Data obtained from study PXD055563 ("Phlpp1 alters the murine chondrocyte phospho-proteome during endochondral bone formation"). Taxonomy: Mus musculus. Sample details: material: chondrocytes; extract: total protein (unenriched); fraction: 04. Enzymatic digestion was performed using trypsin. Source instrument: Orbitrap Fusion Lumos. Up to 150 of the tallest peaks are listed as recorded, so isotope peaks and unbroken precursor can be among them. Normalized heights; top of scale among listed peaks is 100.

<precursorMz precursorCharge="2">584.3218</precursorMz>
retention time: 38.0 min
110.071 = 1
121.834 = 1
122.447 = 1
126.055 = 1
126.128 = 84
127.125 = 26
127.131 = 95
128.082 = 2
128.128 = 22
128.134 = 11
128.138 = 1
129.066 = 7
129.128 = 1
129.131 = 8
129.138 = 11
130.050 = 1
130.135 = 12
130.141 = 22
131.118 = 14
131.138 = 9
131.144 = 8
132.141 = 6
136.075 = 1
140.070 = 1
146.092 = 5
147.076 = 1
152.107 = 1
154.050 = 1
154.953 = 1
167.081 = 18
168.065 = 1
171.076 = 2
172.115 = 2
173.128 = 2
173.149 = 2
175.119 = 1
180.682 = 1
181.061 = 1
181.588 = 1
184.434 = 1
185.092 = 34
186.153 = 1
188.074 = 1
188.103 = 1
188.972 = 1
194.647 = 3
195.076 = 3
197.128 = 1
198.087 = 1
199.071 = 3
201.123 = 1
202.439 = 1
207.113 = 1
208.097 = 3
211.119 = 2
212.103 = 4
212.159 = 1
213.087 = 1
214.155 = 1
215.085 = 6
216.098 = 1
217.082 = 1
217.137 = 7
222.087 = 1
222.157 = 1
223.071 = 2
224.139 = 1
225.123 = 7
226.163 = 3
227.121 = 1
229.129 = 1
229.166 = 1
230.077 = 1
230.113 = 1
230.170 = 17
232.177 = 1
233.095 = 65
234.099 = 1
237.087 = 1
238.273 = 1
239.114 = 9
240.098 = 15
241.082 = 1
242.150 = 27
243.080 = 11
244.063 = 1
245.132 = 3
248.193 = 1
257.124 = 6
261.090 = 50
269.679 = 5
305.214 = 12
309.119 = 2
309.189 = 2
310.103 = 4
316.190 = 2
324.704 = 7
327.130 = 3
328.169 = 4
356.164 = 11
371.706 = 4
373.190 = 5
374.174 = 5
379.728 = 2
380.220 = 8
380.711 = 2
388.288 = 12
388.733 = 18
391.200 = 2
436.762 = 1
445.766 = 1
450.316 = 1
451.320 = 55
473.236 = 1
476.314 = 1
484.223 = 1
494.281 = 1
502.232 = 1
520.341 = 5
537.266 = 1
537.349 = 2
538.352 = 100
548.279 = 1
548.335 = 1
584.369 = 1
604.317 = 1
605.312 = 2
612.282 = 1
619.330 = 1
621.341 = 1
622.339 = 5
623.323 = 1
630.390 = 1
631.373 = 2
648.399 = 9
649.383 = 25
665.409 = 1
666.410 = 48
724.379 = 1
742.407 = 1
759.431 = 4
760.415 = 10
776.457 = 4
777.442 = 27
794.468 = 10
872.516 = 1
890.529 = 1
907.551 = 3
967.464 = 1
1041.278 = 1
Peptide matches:
1) EMLQQSK[TMTpro] (0.99)
PTMs: a TMTpro tag on K7; Chemical formula: C43[13C]7H87N11[15N]2O16S; Theoretical neutral mass: 1166.6290 Da; Mass error: +0.0 ppm; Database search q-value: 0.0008; Residues whose order the peaks leave open: E1-M2
Annotated peaks: 538.352 y2 | 127.131 reporter | 126.128 reporter | 233.095 a2 | 451.320 y1 | 261.090 b2 | 666.410 y3 | 777.442 y4-NH3 | 242.150 internal LQ | 127.125 reporter | 649.383 y3-NH3 | 128.128 reporter | 130.141 reporter | 388.733 y4-H2O^2+ | 305.214 intact tag | 130.135 reporter | 356.164 b3-H2O | 128.134 reporter | 243.080 b2-H2O | 129.138 reporter | 794.468 y4 | 648.399 y3-H2O | 131.138 reporter | 129.131 reporter | 131.144 reporter | 217.137 internal ML-CO | 132.141 reporter | 257.124 internal QQ | 374.174 b3 | 520.341 y2-H2O | 373.190 internal MLQ | 776.457 y4-H2O | 245.132 internal ML | 907.551 y5 | 484.223 b4-H2O | 198.087 internal QS-H2O | 216.098 internal QS | 502.232 b4 | 612.282 b5-H2O | 890.529 y5-NH3 | 234.099 a2 isotope | 445.766 y5-NH3^2+ | 188.103 internal QS-CO | 214.155 internal LQ-CO | 128.138 reporter | 129.128 reporter | 229.129 internal QQ-CO